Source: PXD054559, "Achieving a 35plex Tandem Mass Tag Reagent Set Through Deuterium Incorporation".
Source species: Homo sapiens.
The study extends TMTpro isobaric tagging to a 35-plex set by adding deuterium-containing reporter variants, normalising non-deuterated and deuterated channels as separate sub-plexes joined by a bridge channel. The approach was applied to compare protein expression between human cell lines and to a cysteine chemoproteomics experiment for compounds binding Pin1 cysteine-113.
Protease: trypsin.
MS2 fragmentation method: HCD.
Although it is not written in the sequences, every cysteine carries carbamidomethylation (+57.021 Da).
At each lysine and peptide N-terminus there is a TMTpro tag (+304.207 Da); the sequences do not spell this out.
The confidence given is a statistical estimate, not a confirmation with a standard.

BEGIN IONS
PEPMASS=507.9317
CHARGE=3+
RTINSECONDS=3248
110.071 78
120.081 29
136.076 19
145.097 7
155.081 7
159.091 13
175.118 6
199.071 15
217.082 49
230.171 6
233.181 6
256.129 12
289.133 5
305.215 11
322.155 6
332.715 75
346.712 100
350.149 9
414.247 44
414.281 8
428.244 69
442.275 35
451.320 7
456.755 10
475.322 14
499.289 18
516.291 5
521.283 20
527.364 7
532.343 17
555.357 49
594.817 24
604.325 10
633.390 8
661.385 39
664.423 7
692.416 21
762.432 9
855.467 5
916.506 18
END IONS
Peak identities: 110.07 is imm. H; 120.08 is imm. F; 136.08 is imm. Y; 159.09 is imm. W; 217.08 is y2-H2O; 305.22 is intact tag; 322.16 is internal YW-CO; 346.71 is b3^2; 350.15 is internal YW; 414.28 is a1; 428.24 is b4^2; 442.28 is b1; 521.28 is b5^2; 527.36 is a2; 555.36 is b2; 594.82 is b6^2; 664.42 is a3; 692.42 is b3
Putative peptide: HLHYWFVES
Match confidence: firm
Other contenders: none close
Calculated mass: 1520.7737 Da | Share of listed intensity explained: 62% | Protein match: Lysosomal protective protein (CTSA, P10619) | Location: 61-69 | Organism: Homo sapiens | Observed mass: 1520.773 Da | Order taken from the database: V7-S9